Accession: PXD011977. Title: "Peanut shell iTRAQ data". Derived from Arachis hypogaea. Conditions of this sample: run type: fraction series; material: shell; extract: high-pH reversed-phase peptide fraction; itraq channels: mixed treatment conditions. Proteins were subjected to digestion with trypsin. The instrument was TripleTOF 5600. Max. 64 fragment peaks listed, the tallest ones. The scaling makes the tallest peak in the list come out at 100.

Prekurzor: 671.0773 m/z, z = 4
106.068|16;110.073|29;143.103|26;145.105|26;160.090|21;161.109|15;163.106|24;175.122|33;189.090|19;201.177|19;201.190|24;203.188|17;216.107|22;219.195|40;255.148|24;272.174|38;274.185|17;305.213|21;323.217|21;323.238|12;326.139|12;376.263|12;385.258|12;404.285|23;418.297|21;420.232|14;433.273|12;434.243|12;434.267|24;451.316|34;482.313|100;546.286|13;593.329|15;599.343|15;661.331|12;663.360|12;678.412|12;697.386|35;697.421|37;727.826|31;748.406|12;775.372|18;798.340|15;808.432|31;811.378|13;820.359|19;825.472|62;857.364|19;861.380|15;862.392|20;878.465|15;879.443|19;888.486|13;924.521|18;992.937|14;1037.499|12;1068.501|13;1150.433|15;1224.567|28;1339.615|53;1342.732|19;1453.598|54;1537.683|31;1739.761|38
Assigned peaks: y1 +R 175.122; y2 +P 272.174; y3 +L 385.258; y4 +P 482.313; y6 +SQ 697.386; y7 +Q 825.472; y8 +V 924.521; b7 1224.567; b8 +D 1339.615; b9²⁺ +D 727.826; b14²⁺ 992.937; y2-NH3 255.148; y7-NH3 808.432; b6-H2O²⁺ 546.286; b10-H2O 1537.683; b11-NH3²⁺ 820.359; b12-H2O 1739.761; cleaved tag 305.213
Sequence: [+304.2054]-EFDRQEDDDTTTVQSQPLPR
Estimated probability: 99%
Modifications: an iTRAQ 8-plex tag on the N-terminus; Formula: C105[13C]7H177N32[15N]O43; Error: -3.1 ppm; Intensity explained: 40%; Cleavages seen: 10 of 19; Precursor neutral mass: 2680.280 Da; Stretches of unproven order: E1-D7, S15-Q16